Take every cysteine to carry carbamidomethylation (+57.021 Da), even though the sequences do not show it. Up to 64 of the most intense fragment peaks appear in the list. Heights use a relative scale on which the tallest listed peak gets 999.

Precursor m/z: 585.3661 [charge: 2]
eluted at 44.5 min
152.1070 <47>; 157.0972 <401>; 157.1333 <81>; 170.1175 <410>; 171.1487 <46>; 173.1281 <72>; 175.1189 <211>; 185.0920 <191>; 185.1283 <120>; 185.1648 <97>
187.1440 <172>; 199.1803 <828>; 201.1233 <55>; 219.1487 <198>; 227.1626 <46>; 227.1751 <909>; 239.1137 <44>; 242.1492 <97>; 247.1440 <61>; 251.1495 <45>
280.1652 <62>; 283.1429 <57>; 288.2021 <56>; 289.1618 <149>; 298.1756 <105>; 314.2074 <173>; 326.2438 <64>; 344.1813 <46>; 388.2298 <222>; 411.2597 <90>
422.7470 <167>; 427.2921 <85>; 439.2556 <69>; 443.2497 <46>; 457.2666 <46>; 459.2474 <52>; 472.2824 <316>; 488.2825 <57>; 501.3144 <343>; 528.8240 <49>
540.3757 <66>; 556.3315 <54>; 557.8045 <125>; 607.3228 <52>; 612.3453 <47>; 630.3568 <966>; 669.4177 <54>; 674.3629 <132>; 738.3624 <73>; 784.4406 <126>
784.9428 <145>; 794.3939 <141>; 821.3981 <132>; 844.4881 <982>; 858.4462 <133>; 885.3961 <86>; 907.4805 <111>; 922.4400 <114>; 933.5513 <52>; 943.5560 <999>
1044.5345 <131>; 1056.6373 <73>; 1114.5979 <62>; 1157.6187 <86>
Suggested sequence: LLVK(hib)EIVNR
Confidence in the match: 90%
Next best: none
PTMs: hydroxyisobutyrylation on K4; Chemical formula: C53H96N14O15; Monoisotopic mass: 1168.7180 Da; Bond coverage: 8 of 8; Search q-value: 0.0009; Measured neutral mass: 1168.718 Da
Interpreted peaks:
152.1070 <47> <unassigned>; 157.0972 <401> <unassigned>; 157.1333 <81> <unassigned>; 170.1175 <410> <unassigned>; 171.1487 <46> <unassigned>; 173.1281 <72> <unassigned>; 175.1189 <211> <y1>; 185.0920 <191> <unassigned>; 185.1283 <120> <unassigned>; 185.1648 <97> <unassigned>
187.1440 <172> <unassigned>; 199.1803 <828> <a2>; 201.1233 <55> <unassigned>; 219.1487 <198> <unassigned>; 227.1626 <46> <unassigned>; 227.1751 <909> <b2>; 239.1137 <44> <unassigned>; 242.1492 <97> <unassigned>; 247.1440 <61> <unassigned>; 251.1495 <45> <unassigned>
280.1652 <62> <unassigned>; 283.1429 <57> <unassigned>; 288.2021 <56> <unassigned>; 289.1618 <149> <y2>; 298.1756 <105> <unassigned>; 314.2074 <173> <int(VK(hib))>; 326.2438 <64> <b3>; 344.1813 <46> <int(K(hib)E)>; 388.2298 <222> <y3>; 411.2597 <90> <unassigned>
422.7470 <167> <y6++>; 427.2921 <85> <int(LVK(hib))>; 439.2556 <69> <int(K(hib)EI-H2O)>; 443.2497 <46> <int(VK(hib)E)>; 457.2666 <46> <int(K(hib)EI)>; 459.2474 <52> <unassigned>; 472.2824 <316> <y7++>; 488.2825 <57> <unassigned>; 501.3144 <343> <y4>; 528.8240 <49> <y8++>
540.3757 <66> <b4>; 556.3315 <54> <int(LVK(hib)E)>; 557.8045 <125> <unassigned>; 607.3228 <52> <unassigned>; 612.3453 <47> <y5-H2O>; 630.3568 <966> <y5>; 669.4177 <54> <b5>; 674.3629 <132> <unassigned>; 738.3624 <73> <unassigned>; 784.4406 <126> <unassigned>
784.9428 <145> <unassigned>; 794.3939 <141> <unassigned>; 821.3981 <132> <unassigned>; 844.4881 <982> <y6>; 858.4462 <133> <unassigned>; 885.3961 <86> <unassigned>; 907.4805 <111> <unassigned>; 922.4400 <114> <unassigned>; 933.5513 <52> <unassigned>; 943.5560 <999> <y7>
1044.5345 <131> <unassigned>; 1056.6373 <73> <y8>; 1114.5979 <62> <unassigned>; 1157.6187 <86> <unassigned>

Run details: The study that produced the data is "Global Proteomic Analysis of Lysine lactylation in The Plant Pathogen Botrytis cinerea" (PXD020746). The peptides result from digestion with trypsin. The mass spectrometer used was Q Exactive HF, with HCD as the fragmentation method.